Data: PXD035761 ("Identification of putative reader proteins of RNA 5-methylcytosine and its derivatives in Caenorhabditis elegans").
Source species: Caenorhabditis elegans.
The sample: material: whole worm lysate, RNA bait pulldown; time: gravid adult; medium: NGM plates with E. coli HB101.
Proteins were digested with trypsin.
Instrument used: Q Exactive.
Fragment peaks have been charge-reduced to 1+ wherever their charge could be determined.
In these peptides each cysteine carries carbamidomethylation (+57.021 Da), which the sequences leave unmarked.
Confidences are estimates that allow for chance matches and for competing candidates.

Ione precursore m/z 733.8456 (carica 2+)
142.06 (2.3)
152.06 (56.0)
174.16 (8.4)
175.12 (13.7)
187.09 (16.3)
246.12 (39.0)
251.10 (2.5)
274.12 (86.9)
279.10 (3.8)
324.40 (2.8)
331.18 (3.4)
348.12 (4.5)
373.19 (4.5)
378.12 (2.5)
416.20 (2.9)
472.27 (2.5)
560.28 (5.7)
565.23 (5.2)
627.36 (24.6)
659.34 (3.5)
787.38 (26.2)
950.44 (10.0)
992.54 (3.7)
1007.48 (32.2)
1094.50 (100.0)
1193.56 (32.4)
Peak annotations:
y1 +R 175.12
y5 627.36
y6 +C 787.38
y7 +Y 950.44
y8 +G 1007.48
y9 +S 1094.50
y10 +V 1193.56
b2 +SW 274.12
b3 +V 373.19
a2 246.12
Proposed peptide: SWVSGYCPNLQR (prob. 99%)
Modifications: only the fixed ones | Calculated mass: 1465.6772 Da | Precursor error: -0.4 ppm | Share of listed intensity explained: 75% | Residues the ladder does not order: S1-W2, P8-Q11